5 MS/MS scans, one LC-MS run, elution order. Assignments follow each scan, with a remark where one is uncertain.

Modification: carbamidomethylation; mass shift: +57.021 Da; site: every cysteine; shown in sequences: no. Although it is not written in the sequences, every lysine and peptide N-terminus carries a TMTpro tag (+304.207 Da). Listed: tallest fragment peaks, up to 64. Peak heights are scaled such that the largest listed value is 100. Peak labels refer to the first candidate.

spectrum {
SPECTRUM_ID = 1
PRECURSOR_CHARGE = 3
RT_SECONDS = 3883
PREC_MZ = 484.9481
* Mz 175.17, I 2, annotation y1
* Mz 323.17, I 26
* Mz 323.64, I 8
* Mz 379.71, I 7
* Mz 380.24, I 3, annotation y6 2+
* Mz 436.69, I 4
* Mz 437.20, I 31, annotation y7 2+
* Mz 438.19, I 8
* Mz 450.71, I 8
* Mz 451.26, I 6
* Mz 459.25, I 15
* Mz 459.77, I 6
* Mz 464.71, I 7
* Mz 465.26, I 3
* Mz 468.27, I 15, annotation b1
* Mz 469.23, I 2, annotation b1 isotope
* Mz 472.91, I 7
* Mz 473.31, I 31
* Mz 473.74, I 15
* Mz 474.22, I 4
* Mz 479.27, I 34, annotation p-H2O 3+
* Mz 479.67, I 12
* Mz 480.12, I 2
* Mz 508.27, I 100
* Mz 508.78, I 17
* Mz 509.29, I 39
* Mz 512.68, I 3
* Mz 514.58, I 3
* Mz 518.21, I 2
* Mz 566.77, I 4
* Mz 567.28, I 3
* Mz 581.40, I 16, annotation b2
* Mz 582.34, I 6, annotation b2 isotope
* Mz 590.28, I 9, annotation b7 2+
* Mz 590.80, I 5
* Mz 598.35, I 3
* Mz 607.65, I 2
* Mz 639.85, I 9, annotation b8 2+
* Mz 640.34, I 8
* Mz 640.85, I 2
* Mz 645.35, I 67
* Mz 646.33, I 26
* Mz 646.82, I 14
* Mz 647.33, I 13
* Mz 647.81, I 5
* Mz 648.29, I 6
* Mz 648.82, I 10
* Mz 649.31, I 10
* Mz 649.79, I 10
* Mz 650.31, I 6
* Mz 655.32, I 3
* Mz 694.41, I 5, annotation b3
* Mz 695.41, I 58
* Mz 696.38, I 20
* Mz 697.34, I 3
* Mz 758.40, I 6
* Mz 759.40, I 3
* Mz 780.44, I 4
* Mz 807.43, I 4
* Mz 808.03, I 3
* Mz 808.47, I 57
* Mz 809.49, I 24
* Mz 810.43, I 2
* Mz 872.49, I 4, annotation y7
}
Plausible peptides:
1. YIIEELNVR 40%

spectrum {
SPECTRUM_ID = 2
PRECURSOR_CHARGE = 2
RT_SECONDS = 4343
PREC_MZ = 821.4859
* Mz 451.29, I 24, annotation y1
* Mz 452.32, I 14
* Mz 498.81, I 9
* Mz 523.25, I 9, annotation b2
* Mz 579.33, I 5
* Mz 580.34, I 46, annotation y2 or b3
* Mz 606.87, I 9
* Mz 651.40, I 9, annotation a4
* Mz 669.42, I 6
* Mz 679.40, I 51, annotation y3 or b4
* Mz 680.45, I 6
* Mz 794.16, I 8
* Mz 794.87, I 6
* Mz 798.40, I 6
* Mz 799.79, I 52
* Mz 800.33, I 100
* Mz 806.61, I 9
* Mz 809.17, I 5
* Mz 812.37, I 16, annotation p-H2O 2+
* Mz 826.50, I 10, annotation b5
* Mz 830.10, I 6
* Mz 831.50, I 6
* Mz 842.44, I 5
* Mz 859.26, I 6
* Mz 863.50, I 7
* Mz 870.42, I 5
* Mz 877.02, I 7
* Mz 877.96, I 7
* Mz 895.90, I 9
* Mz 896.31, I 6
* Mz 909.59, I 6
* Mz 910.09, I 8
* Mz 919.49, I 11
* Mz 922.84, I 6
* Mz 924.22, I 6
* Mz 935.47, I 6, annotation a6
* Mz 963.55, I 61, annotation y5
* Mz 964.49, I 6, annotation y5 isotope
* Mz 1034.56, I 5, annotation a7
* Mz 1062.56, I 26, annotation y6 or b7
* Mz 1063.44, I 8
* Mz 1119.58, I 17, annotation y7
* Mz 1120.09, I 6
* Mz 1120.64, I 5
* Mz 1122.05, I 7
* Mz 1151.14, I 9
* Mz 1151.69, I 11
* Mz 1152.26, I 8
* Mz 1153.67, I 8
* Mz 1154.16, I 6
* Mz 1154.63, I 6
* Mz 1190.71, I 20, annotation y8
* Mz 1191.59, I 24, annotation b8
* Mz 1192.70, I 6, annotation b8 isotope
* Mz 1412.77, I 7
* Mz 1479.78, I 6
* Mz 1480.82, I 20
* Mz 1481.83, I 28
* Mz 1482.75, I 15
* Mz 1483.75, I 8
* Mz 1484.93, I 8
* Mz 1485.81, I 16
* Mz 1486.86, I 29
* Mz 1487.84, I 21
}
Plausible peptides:
1. FAGVFHVEK 99%

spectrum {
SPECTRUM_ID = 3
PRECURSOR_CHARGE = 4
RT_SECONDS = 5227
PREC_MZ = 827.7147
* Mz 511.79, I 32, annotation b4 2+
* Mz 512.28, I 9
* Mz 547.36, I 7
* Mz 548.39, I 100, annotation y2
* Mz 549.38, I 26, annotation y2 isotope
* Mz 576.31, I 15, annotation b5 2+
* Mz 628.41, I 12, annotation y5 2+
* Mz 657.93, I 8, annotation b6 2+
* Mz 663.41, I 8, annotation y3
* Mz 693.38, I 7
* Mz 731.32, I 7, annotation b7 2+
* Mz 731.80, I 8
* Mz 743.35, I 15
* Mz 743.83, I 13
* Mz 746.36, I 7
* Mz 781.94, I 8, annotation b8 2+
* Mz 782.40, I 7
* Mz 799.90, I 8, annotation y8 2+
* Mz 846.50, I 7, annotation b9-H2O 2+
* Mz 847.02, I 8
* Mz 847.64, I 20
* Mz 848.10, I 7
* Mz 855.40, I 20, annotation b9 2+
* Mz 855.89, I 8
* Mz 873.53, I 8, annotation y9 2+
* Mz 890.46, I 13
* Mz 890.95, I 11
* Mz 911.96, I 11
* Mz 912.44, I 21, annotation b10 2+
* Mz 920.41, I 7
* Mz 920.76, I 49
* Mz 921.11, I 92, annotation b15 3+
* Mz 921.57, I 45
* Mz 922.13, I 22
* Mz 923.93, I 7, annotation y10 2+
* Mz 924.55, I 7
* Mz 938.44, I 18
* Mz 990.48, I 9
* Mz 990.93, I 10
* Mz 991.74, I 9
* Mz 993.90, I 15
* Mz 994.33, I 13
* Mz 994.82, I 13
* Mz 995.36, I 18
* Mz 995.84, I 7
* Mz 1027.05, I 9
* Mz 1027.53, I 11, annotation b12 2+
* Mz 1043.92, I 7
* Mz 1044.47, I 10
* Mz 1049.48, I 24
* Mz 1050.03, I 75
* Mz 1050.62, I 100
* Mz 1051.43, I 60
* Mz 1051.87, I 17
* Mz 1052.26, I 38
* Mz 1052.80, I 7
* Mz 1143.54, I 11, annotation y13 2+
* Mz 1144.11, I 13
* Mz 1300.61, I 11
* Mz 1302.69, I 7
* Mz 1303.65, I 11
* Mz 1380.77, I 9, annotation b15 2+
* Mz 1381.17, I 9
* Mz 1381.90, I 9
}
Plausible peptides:
1. KIGDEYFTFITECKDPK 99%

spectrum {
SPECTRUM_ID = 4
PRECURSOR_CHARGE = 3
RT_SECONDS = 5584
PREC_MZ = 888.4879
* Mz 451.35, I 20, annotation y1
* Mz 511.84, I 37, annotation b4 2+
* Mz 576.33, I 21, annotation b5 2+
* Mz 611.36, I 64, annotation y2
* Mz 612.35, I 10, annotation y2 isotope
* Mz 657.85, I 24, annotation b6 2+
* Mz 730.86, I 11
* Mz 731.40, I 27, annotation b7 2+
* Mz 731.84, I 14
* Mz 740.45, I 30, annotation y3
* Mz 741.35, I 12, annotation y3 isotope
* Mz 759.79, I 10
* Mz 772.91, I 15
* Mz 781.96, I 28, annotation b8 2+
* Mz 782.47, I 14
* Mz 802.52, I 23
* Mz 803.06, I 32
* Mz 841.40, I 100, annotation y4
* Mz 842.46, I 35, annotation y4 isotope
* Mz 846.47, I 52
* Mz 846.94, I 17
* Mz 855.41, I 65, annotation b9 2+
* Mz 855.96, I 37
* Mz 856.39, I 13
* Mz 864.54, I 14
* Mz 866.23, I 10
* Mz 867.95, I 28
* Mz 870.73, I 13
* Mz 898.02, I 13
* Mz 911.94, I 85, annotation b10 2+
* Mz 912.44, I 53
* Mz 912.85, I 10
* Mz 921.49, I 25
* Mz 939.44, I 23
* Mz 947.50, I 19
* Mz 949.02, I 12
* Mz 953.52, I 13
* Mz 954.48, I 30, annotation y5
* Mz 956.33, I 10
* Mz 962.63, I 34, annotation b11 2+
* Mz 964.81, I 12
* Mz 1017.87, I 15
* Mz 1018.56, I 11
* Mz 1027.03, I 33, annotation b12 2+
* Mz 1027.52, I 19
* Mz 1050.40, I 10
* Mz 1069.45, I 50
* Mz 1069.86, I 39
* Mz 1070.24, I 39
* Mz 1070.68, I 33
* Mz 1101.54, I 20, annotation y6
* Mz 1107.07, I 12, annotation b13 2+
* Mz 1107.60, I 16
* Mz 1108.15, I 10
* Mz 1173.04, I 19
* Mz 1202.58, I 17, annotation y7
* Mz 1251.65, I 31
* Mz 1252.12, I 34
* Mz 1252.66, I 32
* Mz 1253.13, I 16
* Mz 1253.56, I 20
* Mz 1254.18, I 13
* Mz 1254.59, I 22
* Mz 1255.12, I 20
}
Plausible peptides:
1. KIGDEYFTFITECK 99%

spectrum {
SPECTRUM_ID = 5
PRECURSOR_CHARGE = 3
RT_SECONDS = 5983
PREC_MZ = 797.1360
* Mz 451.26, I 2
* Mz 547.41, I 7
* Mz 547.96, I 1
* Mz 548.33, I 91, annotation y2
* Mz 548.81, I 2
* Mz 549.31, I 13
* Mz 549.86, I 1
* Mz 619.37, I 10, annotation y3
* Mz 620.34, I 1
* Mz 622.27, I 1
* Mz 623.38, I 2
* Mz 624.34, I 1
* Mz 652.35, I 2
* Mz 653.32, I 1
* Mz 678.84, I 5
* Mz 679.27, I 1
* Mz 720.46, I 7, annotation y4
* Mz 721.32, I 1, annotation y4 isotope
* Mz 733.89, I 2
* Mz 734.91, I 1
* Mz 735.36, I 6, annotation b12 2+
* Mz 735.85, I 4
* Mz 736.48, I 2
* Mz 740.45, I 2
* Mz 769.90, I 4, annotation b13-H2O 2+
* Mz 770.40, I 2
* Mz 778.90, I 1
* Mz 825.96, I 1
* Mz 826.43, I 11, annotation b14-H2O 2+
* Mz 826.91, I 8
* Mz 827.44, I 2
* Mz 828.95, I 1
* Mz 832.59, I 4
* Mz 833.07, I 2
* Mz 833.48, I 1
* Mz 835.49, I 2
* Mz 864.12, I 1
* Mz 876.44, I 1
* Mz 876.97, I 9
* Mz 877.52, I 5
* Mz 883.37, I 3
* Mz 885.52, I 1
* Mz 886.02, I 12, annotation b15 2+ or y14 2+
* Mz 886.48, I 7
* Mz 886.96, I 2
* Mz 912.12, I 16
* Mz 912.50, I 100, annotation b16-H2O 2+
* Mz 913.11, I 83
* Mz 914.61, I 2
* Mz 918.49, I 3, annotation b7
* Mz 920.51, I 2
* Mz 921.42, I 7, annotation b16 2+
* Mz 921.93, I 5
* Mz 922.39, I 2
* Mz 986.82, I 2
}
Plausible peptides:
1. GNSGGIQPDLLISLTAPK 90%

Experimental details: Taxon: Macaca mulatta. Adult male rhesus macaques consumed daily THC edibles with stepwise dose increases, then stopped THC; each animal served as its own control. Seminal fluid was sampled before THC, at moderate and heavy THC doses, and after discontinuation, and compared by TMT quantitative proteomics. Recorded for this sample: run type: fraction series; material: seminal fluid; mixed conditions: pre-THC, moderate THC, heavy THC and post-discontinuation samples plus pooled reference. The digesting enzyme was trypsin. Spectra from Orbitrap Fusion. Fragment masses are of low resolution, good to about 0.5 m/z.